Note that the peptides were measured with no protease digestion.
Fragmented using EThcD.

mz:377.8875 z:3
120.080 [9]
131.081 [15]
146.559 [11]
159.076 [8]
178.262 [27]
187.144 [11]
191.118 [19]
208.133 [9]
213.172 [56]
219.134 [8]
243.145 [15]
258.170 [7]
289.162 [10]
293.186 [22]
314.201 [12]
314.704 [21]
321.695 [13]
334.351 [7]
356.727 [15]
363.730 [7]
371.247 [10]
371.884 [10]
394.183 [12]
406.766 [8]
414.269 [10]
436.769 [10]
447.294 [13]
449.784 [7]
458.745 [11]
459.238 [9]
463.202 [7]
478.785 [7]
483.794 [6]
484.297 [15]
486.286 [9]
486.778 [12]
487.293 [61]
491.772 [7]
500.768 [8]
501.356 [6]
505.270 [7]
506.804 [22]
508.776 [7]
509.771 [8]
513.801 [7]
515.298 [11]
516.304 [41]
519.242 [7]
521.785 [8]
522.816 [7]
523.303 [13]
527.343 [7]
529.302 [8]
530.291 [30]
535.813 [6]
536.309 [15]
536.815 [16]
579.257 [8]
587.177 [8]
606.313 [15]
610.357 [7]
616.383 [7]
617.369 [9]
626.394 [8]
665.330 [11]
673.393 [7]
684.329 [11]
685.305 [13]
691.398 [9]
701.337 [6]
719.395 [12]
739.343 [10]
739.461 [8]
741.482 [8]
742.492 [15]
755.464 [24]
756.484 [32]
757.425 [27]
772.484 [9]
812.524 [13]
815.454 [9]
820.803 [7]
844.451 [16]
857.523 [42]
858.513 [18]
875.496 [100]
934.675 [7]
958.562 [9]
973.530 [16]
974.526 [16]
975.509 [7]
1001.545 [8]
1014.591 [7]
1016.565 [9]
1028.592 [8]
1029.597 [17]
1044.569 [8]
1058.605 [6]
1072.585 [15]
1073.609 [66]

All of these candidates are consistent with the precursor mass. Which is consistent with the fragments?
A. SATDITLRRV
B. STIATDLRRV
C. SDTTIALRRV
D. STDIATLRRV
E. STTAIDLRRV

Best fit: A

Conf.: 99%
Fragment assignments:
436.769  y7(2+)
487.293  y8(2+)
522.816  y9(2+)
258.170  z2
414.269  z3
314.704  z5(2+)
741.482  z6
371.247  z6(2+)
1028.592  z9
159.076  b2
505.270  c5
606.313  c6
719.395  c7
875.496  c8
516.304  c9(2+)
314.201  y5-17(2+)
478.785  y8-17(2+)
513.801  y9-18(2+)
742.492  z6+1
857.523  z7+1
131.081  a2
371.884  p-18(3+)
527.343  int TLRR